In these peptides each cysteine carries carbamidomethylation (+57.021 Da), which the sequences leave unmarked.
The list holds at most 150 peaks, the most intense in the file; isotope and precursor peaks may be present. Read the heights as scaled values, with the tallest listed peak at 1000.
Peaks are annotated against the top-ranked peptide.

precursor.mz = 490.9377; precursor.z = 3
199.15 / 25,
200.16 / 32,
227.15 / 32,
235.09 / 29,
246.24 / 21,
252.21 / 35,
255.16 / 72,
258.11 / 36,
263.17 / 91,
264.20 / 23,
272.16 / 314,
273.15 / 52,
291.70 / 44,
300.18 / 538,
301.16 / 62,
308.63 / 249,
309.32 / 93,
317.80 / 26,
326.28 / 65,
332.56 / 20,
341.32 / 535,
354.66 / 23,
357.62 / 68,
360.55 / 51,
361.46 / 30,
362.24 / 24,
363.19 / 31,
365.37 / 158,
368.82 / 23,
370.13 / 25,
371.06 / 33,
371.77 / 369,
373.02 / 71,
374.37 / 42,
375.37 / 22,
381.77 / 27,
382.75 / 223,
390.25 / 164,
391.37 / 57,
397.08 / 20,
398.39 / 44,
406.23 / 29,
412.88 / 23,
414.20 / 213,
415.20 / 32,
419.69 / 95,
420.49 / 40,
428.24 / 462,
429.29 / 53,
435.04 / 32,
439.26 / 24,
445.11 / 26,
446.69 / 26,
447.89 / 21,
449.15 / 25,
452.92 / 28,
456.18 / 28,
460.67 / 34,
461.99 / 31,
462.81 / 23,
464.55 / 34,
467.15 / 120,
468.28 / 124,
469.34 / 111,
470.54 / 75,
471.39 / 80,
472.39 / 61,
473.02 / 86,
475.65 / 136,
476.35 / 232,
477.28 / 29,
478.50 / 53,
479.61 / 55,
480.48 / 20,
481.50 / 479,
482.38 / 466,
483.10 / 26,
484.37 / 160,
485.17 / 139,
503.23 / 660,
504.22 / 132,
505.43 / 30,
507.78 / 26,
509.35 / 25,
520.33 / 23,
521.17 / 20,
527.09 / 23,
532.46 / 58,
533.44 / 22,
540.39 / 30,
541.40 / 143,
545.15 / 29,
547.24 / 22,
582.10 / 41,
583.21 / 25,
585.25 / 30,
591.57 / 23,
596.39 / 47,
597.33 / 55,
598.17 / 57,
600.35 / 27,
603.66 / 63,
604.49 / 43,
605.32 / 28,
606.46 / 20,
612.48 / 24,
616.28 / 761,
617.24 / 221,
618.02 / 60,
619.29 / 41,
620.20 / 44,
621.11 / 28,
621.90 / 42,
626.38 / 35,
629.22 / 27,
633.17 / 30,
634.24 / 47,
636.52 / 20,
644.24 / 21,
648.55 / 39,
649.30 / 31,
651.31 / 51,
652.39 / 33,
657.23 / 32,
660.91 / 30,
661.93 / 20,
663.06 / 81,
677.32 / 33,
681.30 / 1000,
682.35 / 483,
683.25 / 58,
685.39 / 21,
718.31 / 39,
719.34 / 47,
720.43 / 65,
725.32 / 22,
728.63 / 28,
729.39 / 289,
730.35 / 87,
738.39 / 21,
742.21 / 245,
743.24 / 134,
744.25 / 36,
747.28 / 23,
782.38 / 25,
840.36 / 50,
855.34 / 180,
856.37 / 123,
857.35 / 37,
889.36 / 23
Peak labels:
  390.25 y3 +QDK
  503.23 y4 +I
  616.28 y5 +L
  308.63 y5^2
  729.39 y6 +I
  365.37 y6^2
  889.36 y7 +C
  258.11 b2 +KE
  742.21 b6
  371.77 b6^2
  855.34 b7 +I
  428.24 b7^2
  467.15 b4-H2O
  475.65 b8-H2O^2
  541.40 b9^2 or y9-H2O^2
  663.06 b11^2 or y11-H2O^2
  391.37 y3 isotope
  504.22 y4 isotope
  617.24 y5 isotope
  730.35 y6 isotope
  743.24 b6 isotope
  856.37 b7 isotope
What it could be:
- KENLPCILIQDK (prob. 99%)
Modifications: only the fixed ones; Elemental formula: C64H111N17O20S; Monoisotopic mass: 1469.7912 Da; Explained intensity: 34%; Observed mass: 1469.791 Da; Order not shown by the fragments: K1-E2, N3-P5, Q10-K12

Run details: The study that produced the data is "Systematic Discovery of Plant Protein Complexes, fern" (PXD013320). Sample source (organism): Ceratopteris richardii. Conditions of this sample: run type: fraction series; material: frond extract; extract: native extract, size exclusion chromatography. Peptides were produced with trypsin as the protease. Instrument | Orbitrap Fusion. The fragment scans are low resolution (about ±0.5 m/z).